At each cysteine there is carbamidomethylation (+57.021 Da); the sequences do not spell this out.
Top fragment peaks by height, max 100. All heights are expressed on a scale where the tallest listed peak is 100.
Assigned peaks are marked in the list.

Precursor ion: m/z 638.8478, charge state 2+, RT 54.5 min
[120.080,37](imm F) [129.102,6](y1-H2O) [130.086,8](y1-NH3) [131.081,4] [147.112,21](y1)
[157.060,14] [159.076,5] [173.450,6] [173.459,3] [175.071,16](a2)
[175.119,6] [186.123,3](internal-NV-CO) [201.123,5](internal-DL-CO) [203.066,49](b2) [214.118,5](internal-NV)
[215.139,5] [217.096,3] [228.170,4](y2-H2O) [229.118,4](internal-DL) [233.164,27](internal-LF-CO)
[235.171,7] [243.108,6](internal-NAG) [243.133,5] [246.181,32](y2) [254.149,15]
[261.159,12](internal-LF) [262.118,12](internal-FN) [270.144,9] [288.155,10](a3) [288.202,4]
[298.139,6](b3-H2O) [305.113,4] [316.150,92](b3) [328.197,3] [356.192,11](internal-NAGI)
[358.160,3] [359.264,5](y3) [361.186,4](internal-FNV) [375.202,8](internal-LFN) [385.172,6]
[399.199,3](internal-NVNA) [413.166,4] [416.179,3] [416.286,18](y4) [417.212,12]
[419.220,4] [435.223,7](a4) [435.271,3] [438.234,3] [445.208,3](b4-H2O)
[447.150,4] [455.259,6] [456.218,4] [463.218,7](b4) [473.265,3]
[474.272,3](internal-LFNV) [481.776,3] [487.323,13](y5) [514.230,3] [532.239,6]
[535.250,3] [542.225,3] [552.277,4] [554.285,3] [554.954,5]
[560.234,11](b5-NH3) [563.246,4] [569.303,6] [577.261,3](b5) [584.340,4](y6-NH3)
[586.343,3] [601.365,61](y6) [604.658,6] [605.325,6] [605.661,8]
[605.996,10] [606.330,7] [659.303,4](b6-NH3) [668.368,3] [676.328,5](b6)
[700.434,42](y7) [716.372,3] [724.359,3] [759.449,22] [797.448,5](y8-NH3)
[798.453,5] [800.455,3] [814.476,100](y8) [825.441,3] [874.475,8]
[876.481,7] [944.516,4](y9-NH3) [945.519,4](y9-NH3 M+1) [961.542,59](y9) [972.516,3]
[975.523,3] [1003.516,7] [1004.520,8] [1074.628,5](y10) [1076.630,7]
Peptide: SDLFNVNAGIVK (99%)
Modified residues: none | Precursor error: -1.0 ppm | Matched intensity: 71% | Cleavages seen: 10 of 11 | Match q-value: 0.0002 | Protein: Malate dehydrogenase (mdh, P61891) | Position in protein: 88-99 | Stretches of unproven order: S1-D2

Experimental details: Sample: Escherichia coli. Recorded for this sample: material: cells; medium: M9 minimal medium with glucose; extract: TCA-acetone protein extract, FASP tryptic digest; treatment: 13C-glucose labelling; dose: 5% 13C atom abundance. The proteins underwent trypsin digestion. Acquisition: HCD on Orbitrap Fusion.